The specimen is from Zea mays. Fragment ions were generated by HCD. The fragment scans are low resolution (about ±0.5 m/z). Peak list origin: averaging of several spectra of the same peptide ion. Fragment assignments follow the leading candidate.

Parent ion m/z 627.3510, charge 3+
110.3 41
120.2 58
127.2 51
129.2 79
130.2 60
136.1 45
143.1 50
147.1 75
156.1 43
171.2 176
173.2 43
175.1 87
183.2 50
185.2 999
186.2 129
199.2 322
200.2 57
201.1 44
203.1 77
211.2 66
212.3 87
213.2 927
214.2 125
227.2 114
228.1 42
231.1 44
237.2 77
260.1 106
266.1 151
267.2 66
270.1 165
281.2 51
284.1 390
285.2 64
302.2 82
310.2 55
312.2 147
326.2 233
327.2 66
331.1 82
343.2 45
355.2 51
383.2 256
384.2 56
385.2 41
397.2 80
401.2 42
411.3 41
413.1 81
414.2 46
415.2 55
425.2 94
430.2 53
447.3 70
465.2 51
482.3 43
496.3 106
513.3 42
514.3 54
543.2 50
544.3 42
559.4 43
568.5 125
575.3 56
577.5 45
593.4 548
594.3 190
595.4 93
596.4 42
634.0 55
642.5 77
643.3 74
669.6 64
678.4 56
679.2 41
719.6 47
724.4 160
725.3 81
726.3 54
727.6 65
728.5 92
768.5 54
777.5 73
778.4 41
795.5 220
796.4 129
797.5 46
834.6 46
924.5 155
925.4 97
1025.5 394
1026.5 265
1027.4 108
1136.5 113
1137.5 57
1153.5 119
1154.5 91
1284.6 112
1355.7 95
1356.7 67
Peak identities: 147.1 -> y(1); 185.2 -> a(2); 213.2 -> b(2); 266.1 -> y(2)-H2O; 284.1 -> y(2); 326.2 -> b(3); 383.2 -> y(3); 384.2 -> y(3) isotope; 425.2 -> b(4); 496.3 -> y(4); 575.3 -> y(5)-H2O; 577.5 -> b(6)-H2O; 593.4 -> y(5); 594.3 -> y(5) isotope; 724.4 -> y(6); 725.3 -> y(6) isotope; 728.5 -> y(13)^2; 777.5 -> y(7)-H2O; 795.5 -> y(7); 796.4 -> y(7) isotope; 834.6 -> y(15)^2; 924.5 -> y(8); 925.4 -> y(8) isotope; 1025.5 -> y(9); 1026.5 -> y(9) isotope; 1136.5 -> y(10)-H2O
Sequence: VLIVVAMQ[Deamidated]TEAMPLVHK
How sure: 99%
Modifications: deamidation on Q8; Formula: C85H146N20O23S2; Calculated mass: 1879.0311 Da; Share of listed intensity explained: 53%; Backbone bonds with an ion: 12 of 16